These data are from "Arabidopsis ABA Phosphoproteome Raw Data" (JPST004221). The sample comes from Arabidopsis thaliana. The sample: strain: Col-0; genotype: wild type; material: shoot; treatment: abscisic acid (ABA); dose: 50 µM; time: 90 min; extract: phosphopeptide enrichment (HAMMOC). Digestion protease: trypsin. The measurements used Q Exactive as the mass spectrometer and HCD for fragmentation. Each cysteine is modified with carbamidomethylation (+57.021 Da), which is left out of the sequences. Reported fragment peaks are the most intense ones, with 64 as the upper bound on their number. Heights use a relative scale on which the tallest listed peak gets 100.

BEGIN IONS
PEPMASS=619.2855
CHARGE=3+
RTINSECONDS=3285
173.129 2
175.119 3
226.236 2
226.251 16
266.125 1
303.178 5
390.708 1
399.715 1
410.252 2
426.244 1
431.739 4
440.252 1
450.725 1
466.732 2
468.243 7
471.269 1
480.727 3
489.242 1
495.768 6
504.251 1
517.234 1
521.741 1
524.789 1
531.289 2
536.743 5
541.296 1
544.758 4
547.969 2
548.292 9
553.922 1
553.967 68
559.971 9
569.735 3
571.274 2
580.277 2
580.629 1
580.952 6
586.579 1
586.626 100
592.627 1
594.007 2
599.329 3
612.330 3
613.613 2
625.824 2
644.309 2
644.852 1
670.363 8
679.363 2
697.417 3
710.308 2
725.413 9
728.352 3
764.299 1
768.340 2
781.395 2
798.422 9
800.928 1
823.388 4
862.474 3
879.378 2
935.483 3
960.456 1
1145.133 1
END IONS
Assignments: 175.119 -> y(1) | 303.178 -> y(2) | 768.340 -> y(6) | 517.234 -> y(8)^2 | 710.308 -> b(6) | 823.388 -> b(7) | 960.456 -> b(8) | 480.727 -> b(8)^2 | 544.758 -> b(9)^2 | 580.277 -> b(10)^2 | 644.309 -> b(11)^2 | 471.269 -> y(4)-H3PO4 | 599.329 -> y(5)-H3PO4 | 670.363 -> y(6)-H3PO4 | 798.422 -> y(7)-H3PO4 | 879.378 -> y(7)-NH3 | 399.715 -> y(7)-H3PO4^2 | 935.483 -> y(8)-H3PO4 | 468.243 -> y(8)-H3PO4^2 | 524.789 -> y(9)-H3PO4^2 | 625.824 -> y(11)-H3PO4^2 | 410.252 -> b(4)-H3PO4 | 541.296 -> b(5)-H3PO4 | 612.330 -> b(6)-H3PO4 | 725.413 -> b(7)-H3PO4 | 862.474 -> b(8)-H3PO4 | 431.739 -> b(8)-H3PO4^2 | 495.768 -> b(9)-H3PO4^2 | 531.289 -> b(10)-H3PO4^2 | 571.274 -> b(10)-H2O^2 | 644.852 -> b(12)-H3PO4^2 | 728.352 -> b(13)-H3PO4^2 | 586.626 -> prec-H3PO4^3 | 613.613 -> prec-NH3^3 | 266.125 -> internal-HQ
Peptide call: RALS(ph)MAIHQAQVS(ph)QR [almost certain]
Mods: phosphorylation on S4 and phosphorylation on S13 | Monoisotopic mass: 1854.8325 Da | Mass error: +1.2 ppm | Share of listed intensity explained: 58% | Cleavages seen: 8 of 14 | Observed mass: 1854.835 Da